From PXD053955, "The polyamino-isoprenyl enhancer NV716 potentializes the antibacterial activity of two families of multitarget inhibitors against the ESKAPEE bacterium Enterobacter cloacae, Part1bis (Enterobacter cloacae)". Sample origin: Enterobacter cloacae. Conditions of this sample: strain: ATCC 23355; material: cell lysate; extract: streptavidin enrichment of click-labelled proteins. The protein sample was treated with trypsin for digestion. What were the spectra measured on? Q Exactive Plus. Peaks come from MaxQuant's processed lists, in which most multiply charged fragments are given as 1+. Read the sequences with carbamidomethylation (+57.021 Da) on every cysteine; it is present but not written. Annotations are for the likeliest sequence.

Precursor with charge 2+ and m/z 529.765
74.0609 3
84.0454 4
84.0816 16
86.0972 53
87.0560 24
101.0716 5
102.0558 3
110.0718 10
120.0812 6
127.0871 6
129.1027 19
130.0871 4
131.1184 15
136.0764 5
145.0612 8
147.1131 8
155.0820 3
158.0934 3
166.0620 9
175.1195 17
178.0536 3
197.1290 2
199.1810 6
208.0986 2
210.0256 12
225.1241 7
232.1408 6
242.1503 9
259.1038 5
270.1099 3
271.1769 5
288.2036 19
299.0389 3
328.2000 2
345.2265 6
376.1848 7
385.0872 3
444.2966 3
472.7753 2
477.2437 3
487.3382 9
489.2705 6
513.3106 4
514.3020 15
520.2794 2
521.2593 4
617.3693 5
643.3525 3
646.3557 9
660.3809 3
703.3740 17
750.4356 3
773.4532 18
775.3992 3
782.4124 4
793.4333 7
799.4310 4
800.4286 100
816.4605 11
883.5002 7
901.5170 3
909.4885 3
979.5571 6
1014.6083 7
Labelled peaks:
- 175.1195: y1 +R
- 232.1408: y2 +G
- 345.2265: y3 +L
- 444.2966: y4 +V
- 646.3557: y6 +DS
- 703.3740: y7 +G
- 800.4286: y8 +P
- 145.0612: b2 +SG
- 259.1038: b3 +N
- 158.0934: y1-NH3
- 328.2000: y3-NH3
- 513.3106: y5-H2O
- 514.3020: y5-NH3
- 782.4124: y8-H2O
- 477.2437: y10-H2O 2+
- 521.2593: p-NH3 2+
- 127.0871: int(PG-CO)
- 155.0820: int(PG)
- 270.1099: int(PGD)
- 86.0972: imm(L/I)
- 87.0560: imm(N)
Sequence: SGNPGDSVLGR - 99%
Modifications: none | Chemical formula: C42H71N15O17 | Theoretical neutral mass: 1057.5152 Da | Intensity explained: 51% | Cleavages seen: 8 of 10 | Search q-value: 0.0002 | Order taken from the database: S1-G2, D6-S7